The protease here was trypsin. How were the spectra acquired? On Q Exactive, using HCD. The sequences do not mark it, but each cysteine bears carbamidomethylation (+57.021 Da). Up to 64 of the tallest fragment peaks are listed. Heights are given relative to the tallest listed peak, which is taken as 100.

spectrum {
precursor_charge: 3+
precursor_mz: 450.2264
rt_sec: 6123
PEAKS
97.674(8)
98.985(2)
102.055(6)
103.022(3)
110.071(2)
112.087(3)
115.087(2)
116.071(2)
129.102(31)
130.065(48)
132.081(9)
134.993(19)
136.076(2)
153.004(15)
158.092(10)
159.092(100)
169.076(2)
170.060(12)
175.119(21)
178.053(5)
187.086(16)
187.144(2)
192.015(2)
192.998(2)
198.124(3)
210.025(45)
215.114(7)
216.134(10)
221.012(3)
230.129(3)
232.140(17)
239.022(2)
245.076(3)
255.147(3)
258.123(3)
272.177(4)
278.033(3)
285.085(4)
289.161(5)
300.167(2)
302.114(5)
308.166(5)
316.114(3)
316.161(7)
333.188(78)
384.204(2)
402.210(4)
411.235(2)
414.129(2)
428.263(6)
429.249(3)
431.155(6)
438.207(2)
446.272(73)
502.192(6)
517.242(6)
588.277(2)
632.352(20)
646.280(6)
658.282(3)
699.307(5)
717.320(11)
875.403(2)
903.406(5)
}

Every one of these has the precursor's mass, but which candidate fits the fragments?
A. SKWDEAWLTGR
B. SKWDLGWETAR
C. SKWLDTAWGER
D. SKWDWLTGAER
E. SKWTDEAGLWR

It is A, SKWDEAWLTGR. Series b and y, matched ions: 11 for A, 4 for B, 3 for C, 4 for D and 5 for E.

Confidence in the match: 0.98
Fragment assignments: 159.09 imm. W, 333.19 y3, 446.27 y4, 175.12 y1, 632.35 y5, 232.14 y2, 717.32 b6, 216.13 b2, 158.09 y1-NH3, 316.16 y3-NH3, 215.11 y2-NH3, 428.26 y4-H2O, 517.24 b4, 502.19 WDEA internal, 102.06 imm. E, 431.16 WDE internal, 646.28 b5, 699.31 b6-H2O, 903.41 b7, 302.11 WD internal, 308.17 y5-NH3 2+, 402.21 b3, 230.13 AW-CO internal, 198.12 b2-H2O, 429.25 y4-NH3, 258.12 AW internal, 112.09 imm. R-NH3, 245.08 DE internal, 316.11 DEA internal, 384.20 b3-H2O, 875.40 a7